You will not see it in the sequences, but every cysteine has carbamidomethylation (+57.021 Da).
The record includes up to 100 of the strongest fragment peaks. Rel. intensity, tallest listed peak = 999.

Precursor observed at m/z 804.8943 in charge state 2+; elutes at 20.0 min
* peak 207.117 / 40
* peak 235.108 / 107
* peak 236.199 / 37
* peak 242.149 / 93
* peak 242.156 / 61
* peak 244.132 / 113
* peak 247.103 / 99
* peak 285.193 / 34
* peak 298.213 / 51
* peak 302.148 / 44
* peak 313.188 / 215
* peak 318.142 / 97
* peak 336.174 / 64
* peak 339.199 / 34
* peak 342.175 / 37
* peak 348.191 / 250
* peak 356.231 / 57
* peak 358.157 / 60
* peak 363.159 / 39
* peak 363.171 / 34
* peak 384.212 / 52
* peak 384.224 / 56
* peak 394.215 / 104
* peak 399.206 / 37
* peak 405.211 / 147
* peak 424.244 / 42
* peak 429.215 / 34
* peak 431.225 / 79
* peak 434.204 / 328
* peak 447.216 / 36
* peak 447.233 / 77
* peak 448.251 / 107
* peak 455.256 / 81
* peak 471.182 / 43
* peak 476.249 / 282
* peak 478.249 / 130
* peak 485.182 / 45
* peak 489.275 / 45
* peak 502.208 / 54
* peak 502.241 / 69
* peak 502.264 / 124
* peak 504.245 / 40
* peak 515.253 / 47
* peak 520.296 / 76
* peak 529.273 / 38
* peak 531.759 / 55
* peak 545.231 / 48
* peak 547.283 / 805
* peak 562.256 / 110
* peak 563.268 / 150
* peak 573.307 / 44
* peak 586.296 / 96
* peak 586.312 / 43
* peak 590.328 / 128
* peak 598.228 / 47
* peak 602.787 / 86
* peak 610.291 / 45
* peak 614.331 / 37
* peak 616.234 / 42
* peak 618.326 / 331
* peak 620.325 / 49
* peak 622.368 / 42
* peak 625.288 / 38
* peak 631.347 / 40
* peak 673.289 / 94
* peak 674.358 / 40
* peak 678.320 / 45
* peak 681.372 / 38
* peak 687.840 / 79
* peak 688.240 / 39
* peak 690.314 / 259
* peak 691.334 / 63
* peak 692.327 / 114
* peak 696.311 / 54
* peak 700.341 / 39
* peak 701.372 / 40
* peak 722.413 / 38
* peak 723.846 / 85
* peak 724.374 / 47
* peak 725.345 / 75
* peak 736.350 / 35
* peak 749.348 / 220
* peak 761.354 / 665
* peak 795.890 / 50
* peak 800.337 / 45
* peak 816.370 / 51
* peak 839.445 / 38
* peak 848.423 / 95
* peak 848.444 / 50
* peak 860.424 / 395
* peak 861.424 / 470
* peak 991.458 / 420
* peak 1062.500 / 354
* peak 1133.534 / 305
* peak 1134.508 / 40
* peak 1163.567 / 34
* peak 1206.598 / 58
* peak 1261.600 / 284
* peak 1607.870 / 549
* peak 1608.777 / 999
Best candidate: YALGAAAMVAQDWNK (99%)
Calculated mass: 1607.7766 Da; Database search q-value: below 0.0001; Protein match: Tetratricopeptide repeat protein (Amuc_0543, B2UP11); Residues: 200-214
Fragment assignments:
447.233  y3 +WNK
562.256  y4 +D
690.314  y5 +Q
761.354  y6 +A
860.424  y7 +V
991.458  y8 +M
1062.500  y9 +A
531.759  y9(2+)
1133.534  y10 +A
602.787  y11(2+) +A
1261.600  y12 +G
687.840  y13(2+) +L
235.108  b2 +YA
348.191  b3 +L
405.211  b4 +G
476.249  b5 +A
547.283  b6 +A
618.326  b7 +A
848.444  b9 +MV
244.132  y2-NH3
545.231  y4-NH3
673.289  y5-NH3
529.273  b6-H2O
448.251  a5
590.328  a7
795.890  precursor-H2O(2+)
1608.777  precursor
242.149  ALG internal
313.188  ALGA internal

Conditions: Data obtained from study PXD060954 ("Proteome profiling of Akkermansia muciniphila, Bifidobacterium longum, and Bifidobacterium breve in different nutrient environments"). Sample species: Akkermansia muciniphila ATCC BAA-835. Recorded for this sample: strain: ATCC BAA-835; treatment: monoculture; medium: BHI base medium; material: cell pellet; time: 24 h. Enzymatic digestion was performed using trypsin. Instrument of acquisition: timsTOF Pro.